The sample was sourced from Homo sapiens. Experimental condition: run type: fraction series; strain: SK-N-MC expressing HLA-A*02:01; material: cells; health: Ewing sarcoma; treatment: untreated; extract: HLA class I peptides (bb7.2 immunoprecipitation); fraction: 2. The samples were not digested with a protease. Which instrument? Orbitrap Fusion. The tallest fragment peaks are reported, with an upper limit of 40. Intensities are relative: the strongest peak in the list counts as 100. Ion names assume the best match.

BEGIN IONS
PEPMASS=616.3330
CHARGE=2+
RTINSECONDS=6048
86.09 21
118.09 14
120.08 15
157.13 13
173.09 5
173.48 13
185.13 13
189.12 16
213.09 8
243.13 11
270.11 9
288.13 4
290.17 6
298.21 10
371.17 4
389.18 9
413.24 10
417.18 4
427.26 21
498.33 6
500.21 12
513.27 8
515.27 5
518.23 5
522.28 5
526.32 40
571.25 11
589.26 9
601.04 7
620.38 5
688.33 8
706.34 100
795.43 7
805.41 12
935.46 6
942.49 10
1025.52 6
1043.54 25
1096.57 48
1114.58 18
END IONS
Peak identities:
86.09: imm(L/I)
118.09: y1
120.08: imm(F)
157.13: a2
173.09: int TA
185.13: b2
189.12: y2
213.09: int PD
243.13: int IE
270.11: int PDG
290.17: y3
298.21: b3
417.18: int PDGF
427.26: b4
498.33: a5
518.23: int PDGFT
526.32: b5
589.26: int PDGFTA
688.33: y7-H2O
706.34: y7
795.43: b8
805.41: y8
942.49: b9
1043.54: b10
1096.57: b11-H2O
1114.58: b11
Suggested sequence: ALIEVPDGFTAV (firm, 99%)
Modified residues: none | Molecular formula: C57H90N12O18 | Calculated mass: 1230.6496 Da | Precursor error: +1.5 ppm | Cleavages seen: 8 of 11 | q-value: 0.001 | Residues the ladder does not order: A1-L2, P6-G8